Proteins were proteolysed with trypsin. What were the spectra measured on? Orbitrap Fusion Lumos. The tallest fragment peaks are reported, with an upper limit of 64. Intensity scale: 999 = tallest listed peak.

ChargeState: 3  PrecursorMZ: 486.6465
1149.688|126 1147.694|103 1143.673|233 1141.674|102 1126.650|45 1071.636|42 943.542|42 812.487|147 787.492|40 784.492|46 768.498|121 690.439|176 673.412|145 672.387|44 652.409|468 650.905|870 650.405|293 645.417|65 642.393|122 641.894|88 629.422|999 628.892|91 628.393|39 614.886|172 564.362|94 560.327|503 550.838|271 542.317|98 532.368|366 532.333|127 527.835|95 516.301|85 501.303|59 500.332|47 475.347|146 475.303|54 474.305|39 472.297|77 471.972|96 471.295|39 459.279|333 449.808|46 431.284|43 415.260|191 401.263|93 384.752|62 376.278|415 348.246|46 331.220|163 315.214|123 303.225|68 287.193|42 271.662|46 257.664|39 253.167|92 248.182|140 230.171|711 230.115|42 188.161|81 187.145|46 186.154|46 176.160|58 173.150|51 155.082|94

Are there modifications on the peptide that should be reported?
Modified: yes (a TMT 6/10/11-plex tag on the N-terminus and a TMT 6/10/11-plex tag on K9).

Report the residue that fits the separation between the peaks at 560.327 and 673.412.
The residue mass of leucine or isoleucine (L/I) is 113.084, which matches the gap of 113.085.

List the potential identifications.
{"[+229.1629]-TQTLRPGVK[+229.1629]": "firm, 99%"}

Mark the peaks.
[(629.422, "y4"), (230.171, "tag ion"), (560.327, "b3"), (376.278, "y1"), (532.368, "y3"), (459.279, "b2"), (415.260, "b5^2"), (331.220, "b1"), (812.487, "b5-NH3"), (475.347, "y2"), (673.412, "b4"), (532.333, "a3"), (315.214, "y4^2"), (768.498, "y5-NH3"), (542.317, "b3-H2O"), (564.362, "y8^2"), (155.082, "PG internal"), (303.225, "a1"), (645.417, "a4"), (384.752, "y5-NH3^2"), (500.332, "y7^2"), (449.808, "y6^2"), (431.284, "a2"), (230.115, "QT internal")]

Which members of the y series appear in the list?
y1, y2, y3, y4, y6, y7 and y8.